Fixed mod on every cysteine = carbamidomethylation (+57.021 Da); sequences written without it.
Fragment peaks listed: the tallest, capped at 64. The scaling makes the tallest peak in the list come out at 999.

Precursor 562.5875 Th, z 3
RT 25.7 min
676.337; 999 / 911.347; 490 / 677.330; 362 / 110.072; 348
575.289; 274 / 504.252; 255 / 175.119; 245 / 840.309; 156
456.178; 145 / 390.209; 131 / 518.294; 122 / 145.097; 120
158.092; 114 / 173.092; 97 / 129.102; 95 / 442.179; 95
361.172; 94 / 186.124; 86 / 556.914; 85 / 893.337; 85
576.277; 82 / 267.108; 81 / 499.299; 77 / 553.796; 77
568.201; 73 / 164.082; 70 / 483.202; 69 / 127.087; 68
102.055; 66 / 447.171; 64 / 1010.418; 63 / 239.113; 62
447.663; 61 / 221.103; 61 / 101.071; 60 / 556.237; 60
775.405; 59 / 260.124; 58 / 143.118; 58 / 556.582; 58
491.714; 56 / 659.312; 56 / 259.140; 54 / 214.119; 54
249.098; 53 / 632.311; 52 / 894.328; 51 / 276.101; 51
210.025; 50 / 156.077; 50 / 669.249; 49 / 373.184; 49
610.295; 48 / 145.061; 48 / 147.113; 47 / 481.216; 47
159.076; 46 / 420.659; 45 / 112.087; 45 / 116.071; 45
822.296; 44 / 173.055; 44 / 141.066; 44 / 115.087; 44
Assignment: N[+0.9840]GEEHTGNAVTANNTR, 0.98
Mods: deamidation on N1; Calculated mass: 1684.7401 Da; Mass error: +0.3 ppm; Intensity explained: 71%; Backbone bonds with an ion: 10 of 15; Measured neutral mass: 1684.741 Da
Fragment ions:
m/z 676.337: y6
m/z 911.347: b9
m/z 110.072: imm H
m/z 575.289: y5
m/z 504.252: y4
m/z 175.119: y1
m/z 840.309: b8
m/z 456.178: b9²⁺
m/z 390.209: y3
m/z 145.097: internal TA-CO
m/z 158.092: y1-NH3
m/z 173.092: internal TA
m/z 556.914: prec-NH3³⁺
m/z 893.337: b9-H2O
m/z 267.108: internal EH
m/z 568.201: b5
m/z 102.055: imm E
m/z 447.171: b9-H2O²⁺
m/z 1010.418: b10
m/z 239.113: internal HT
m/z 447.663: b9-NH3²⁺
m/z 221.103: internal HT-H2O
m/z 556.237: b11²⁺
m/z 775.405: y7
m/z 556.582: prec-H2O³⁺
m/z 659.312: y6-NH3
m/z 259.140: y2-NH3
m/z 249.098: internal EH-H2O
m/z 894.328: b9-NH3
m/z 669.249: b6
m/z 373.184: y3-NH3
m/z 145.061: a2
m/z 159.076: internal TG
m/z 420.659: b8²⁺
m/z 112.087: imm R-NH3
m/z 822.296: b8-H2O
m/z 173.055: b2
m/z 141.066: internal TG-H2O

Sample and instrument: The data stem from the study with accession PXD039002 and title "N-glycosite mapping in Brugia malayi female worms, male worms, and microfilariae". The analysed material came from Brugia malayi. The sample: material: microfilariae; time: microfilariae; treatment: PNGase F deglycosylation in 18O water; extract: total tryptic peptides (no enrichment). The peptides come from proteins digested with trypsin. Instrument: Q Exactive; fragmentation: HCD.